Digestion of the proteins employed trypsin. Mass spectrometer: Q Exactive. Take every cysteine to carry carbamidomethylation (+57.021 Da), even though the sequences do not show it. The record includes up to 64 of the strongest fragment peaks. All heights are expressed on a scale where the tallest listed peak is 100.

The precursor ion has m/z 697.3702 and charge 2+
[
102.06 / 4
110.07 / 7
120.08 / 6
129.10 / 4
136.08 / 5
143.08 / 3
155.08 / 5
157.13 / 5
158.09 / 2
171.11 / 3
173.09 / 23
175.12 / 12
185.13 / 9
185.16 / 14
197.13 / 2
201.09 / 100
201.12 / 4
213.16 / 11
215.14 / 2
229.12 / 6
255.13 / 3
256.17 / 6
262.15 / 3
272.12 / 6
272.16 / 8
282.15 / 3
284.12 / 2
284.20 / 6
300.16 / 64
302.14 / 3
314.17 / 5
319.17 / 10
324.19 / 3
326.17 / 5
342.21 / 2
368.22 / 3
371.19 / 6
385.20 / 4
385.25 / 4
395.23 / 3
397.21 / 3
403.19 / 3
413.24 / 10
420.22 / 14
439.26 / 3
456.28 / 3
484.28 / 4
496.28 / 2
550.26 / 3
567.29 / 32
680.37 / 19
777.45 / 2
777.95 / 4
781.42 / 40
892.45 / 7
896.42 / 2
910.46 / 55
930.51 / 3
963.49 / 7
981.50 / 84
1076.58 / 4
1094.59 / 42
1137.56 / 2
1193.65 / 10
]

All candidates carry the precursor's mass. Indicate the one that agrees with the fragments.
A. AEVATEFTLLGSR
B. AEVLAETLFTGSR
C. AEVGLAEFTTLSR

Final answer: B, AEVLAETLFTGSR. Matched b and y ions: 8 for A, 15 for B and 6 for C.

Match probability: 99%
Identified fragments: b2 at 201.09; y9 at 981.50; b3 at 300.16; y8 at 910.46; y10 at 1094.59; y7 at 781.42; y5 at 567.29; a2 at 173.09; y6 at 680.37; VL-CO internal at 185.16; y4 at 420.22; y1 at 175.12; VL internal at 213.16; y11 at 1193.65; y3 at 319.17; b4 at 413.24; LA internal at 185.13; a3 at 272.16; y9-H2O at 963.49; y8-H2O at 892.45; EV internal at 229.12; VLA internal at 284.20; imm F at 120.08; LA-CO internal at 157.13; LAE internal at 314.17; EV-CO internal at 201.12; b5 at 484.28; imm E at 102.06; a4 at 385.25; y10-H2O at 1076.58; y4-NH3 at 403.19; y5-NH3 at 550.26; AET internal at 302.14; EVL-H2O internal at 324.19; a5 at 456.28; b4-H2O at 395.23; b3-H2O at 282.15; y2 at 262.15; TL internal at 215.14; TL-H2O internal at 197.13; y1-NH3 at 158.09; AET-H2O internal at 284.12; EVL internal at 342.21